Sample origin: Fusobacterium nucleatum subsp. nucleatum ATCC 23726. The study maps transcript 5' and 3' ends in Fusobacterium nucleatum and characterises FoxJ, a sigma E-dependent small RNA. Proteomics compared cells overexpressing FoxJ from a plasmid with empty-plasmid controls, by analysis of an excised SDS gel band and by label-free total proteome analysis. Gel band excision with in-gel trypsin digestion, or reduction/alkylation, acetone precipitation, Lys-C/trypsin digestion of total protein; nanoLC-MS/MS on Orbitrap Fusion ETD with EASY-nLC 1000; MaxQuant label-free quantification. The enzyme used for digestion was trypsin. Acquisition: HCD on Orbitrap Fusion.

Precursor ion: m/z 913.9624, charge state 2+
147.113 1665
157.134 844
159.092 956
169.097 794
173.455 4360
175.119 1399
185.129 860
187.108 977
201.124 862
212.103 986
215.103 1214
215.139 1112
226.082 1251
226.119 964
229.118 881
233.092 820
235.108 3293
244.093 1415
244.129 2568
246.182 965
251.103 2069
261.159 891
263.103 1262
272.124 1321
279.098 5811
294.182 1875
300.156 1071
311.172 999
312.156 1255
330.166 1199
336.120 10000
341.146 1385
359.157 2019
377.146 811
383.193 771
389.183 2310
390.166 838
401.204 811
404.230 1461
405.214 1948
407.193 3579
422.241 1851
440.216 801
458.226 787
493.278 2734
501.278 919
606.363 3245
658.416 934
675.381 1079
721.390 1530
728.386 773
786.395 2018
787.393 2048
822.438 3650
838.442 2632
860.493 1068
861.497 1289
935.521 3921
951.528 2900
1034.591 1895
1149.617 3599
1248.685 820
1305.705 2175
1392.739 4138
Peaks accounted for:
- y1, 147.113
- y2, 294.182
- y3, 422.241
- y4, 493.278
- y5, 606.363
- y6, 721.390
- y7, 822.438
- y8, 935.521
- y9, 1034.591
- y10, 1149.617
- y11, 1248.685
- y12, 1305.705
- y13, 1392.739
- b2, 279.098
- b3, 336.120
- y3-H2O, 404.230
- y3-NH3, 405.214
- a2, 251.103
- int(LA-CO), 157.134
- int(VS-H2O), 169.097
- int(LA), 185.129
- int(VS), 187.108
- int(DL-CO), 201.124
- int(VD), 215.103
- int(LT), 215.139
- int(GVS-H2O), 226.119
- int(DL), 229.118
- int(GVS), 244.129
- int(DGV), 272.124
- int(DLA), 300.156
- int(LTD-H2O), 312.156
- int(LTD), 330.166
- int(DGVS), 359.157
- int(TDLA), 401.204
Sequence: YDGVSGVDVLTDLAQFK
Reliability: 99%
Lower-ranked matches: none in contention
Modified residues: none; Precursor mass error: +0.2 ppm; Matched intensity: 62%; Cleavages seen: 15 of 16; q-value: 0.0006; From protein: Outer membrane protein transport protein, Ompp1/FadL/TodX family (HMPREF0397_0080, D5RA45); Position in protein: 118-134; Organism: Fusobacterium nucleatum; Order taken from the database: Y1-D2